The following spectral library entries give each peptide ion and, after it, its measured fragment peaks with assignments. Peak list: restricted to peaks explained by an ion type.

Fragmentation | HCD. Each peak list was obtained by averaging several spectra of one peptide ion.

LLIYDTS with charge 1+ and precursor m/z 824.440
199.1793 93 "a2"
227.1740 368 "b2"
340.2576 350 "b3"
380.1428 83 "YDT internal"
392.1774 74 "IYD internal"
467.1784 130 "y4-H2O"
485.1874 522 "y4"
503.3187 288 "b4"
505.2624 83 "LIYD internal"
580.2625 76 "y5-H2O"
598.2689 423 "y5"
618.3483 614 "b5"
691.4050 89 "a6"
701.3882 148 "b6-H2O"
719.3937 999 "b6"
806.4289 582 "prec-H2O"
Probability: 99%

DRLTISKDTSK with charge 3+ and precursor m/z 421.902
147.1122 141 "y1"
216.1338 114 "y2-H2O"
234.1439 68 "y2"
255.1076 121 "b2-NH3"
272.1339 127 "b2"
333.1735 104 "y6^2"
335.1905 88 "y3"
385.2189 140 "b3"
450.2169 160 "y4"
458.2703 99 "a4"
465.2534 292 "b8^2"
468.2576 102 "b4-H2O"
486.2635 999 "b4"
550.2859 108 "b10-H2O^2"
571.3530 151 "a5"
578.3140 178 "y5"
599.3527 416 "b5"
665.3441 427 "y6"
686.3839 110 "b6"
Probability: 99%

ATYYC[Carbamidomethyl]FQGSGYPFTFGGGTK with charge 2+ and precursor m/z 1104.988
248.1589 22 "y2"
305.1824 35 "y3"
318.1447 63 "b3-H2O"
336.1539 31 "b3"
362.2018 35 "y4"
419.2252 344 "y5"
471.2219 22 "a4"
499.2159 83 "b4"
566.2951 151 "y6"
641.2330 21 "b5-H2O"
659.2451 37 "b5"
667.3388 98 "y7"
806.3215 93 "b6"
911.4607 999 "y9"
934.3777 166 "b7"
1074.5234 105 "y10"
1078.4333 108 "b9"
1095.9827 95 "prec-H2O^2"
1096.4802 410 "prec-NH3^2"
1131.5437 223 "y11"
1135.4403 62 "b10"
1136.4410 67 "b10 isotope"
1218.5702 149 "y12"
1275.5974 324 "y13"
1280.5026 101 "b11-H2O"
1298.5132 427 "b11"
1299.5143 603 "b11 isotope"
1403.6553 78 "y14"
1550.7384 62 "y15"
1710.7830 41 "y16"
1790.7441 76 "b15"
1791.7499 114 "b15 isotope"
Probability: 99%